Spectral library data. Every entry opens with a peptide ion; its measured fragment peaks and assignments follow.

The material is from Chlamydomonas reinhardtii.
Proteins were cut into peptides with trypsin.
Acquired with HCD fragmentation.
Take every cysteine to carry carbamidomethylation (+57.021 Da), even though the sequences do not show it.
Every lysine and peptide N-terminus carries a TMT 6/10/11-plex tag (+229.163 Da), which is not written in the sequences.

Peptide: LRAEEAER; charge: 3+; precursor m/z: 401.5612
112.09,24 [Imm-R-NH3]
115.09,15
116.07,16
145.06,18
158.09,27 [y1-NH3+]
169.13,20
175.12,100 [y1+]
230.17,67 [tag ion]
250.18,8 [b2++]
266.11,11
269.12,9
270.05,11
273.21,9
274.19,53
287.19,15
301.21,23
336.22,10
343.25,11 [b1+]
350.22,15 [b4++]
358.26,21
360.28,13
375.20,24 [y3+]
376.27,86
414.74,29 [b5++]
436.26,9
450.26,9 [b6++]
475.34,46
482.33,24 [b2-NH3+]
500.78,8
501.32,10
504.24,19 [y4+]
523.78,10
529.32,46
553.36,13 [b3-NH3+]
572.39,16
644.37,13
645.37,21
647.38,11
682.41,11 [b4-NH3+]
704.32,16 [y6+]
Probability correct: 99%

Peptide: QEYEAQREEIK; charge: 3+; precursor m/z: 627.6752
115.09,6
136.08,16 [Imm-Y]
175.12,9
230.17,69 [tag ion]
330.23,11 [a1+]
358.23,23 [b1+]
376.27,56 [y1+]
459.28,7 [a2+]
487.27,39 [b2+]
489.36,33 [y2+]
551.82,37 [y7++]
567.79,11 [b7++]
618.31,8
618.40,20 [y3+]
622.00,8 [precursor-NH3+++]
622.34,10 [a3+]
650.33,30 [b3+]
682.83,16
696.83,24 [b9++]
697.87,24 [y9++]
729.43,8 [y4-H2O+]
747.44,27 [y4+]
751.38,10 [a4+]
753.38,6
762.39,31 [y10++]
779.37,53 [b4+]
826.43,19
850.41,21 [b5+]
853.43,17
853.93,22
861.94,38
862.44,100
886.52,9 [y5-NH3+]
978.47,7 [b6+]
1549.73,6
1564.76,9
1566.75,23
1568.75,10
1570.77,10
1572.76,8
Probability correct: 99%

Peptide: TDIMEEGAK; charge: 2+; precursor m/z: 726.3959
110.07,5
173.15,5
175.12,24
175.16,6
176.16,7
230.17,100 [tag ion]
287.19,4
303.22,6 [a1+]
331.22,19 [b1+]
359.21,4
376.27,42 [y1+]
446.24,86 [b2+]
447.31,5 [y2+]
450.73,6
492.26,7
504.33,41 [y3+]
545.34,20
559.33,26 [b3+]
633.37,24 [y4+]
690.37,21 [b4+]
717.38,4 [precursor-H2O++]
762.42,14 [y5+]
819.41,33 [b5+]
829.42,5
893.45,21 [y6+]
907.40,5
920.45,5 [a6+]
944.93,5
945.03,5
948.45,17 [b6+]
1005.47,16 [b7+]
1006.53,24 [y7+]
1076.51,7 [b8+]
1094.52,5
1121.56,14 [y8+]
1222.62,7
1293.65,20
1294.65,38
1296.66,24
1297.66,25
Probability correct: 99%